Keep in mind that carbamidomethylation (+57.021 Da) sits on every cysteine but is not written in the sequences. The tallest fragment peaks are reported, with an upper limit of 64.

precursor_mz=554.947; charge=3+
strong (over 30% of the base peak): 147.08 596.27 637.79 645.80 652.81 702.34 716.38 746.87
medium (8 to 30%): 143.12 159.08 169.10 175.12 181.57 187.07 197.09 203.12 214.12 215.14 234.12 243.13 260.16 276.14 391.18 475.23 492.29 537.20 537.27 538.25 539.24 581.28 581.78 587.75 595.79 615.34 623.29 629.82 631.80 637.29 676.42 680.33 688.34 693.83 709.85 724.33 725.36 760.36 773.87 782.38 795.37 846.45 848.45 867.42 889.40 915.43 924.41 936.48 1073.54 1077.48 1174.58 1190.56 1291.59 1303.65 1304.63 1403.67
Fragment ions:
- y1, 147.08
- b2-NH3, 197.09
- b2, 214.12
- y2-NH3, 243.13
- y2, 260.16
- y8++, 537.27
- b9++, 581.28
- b9++ iso1, 581.78
- b10-NH3++, 637.29
- b10-NH3++ iso1, 637.79
- b10++, 645.80
- b11-NH3++, 693.83
- b11++, 702.34
- y11++, 725.36
- y12-NH3++, 773.87
- y12++, 782.38
- y7, 936.48
- y8, 1073.54
- y9, 1174.58
- b11, 1403.67
Candidates: {"VNFQTHYRDELLQ": "99%"}
PTMs: none; Elemental formula: C74H111N21O23; Explained intensity: 44%; Protein: Cytoplasmic 60S subunit biogenesis factor REH1 (REH1, Q06709); Measured neutral mass: 1661.819 Da; Stretches of unproven order: F3-Q4, Y7-D9

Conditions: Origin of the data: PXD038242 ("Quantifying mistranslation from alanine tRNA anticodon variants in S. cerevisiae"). Taxonomy: Saccharomyces cerevisiae. Sample details: material: cells; medium: medium lacking leucine and uracil. The enzyme used for digestion was trypsin. Recorded with HCD fragmentation (instrument: Orbitrap Eclipse).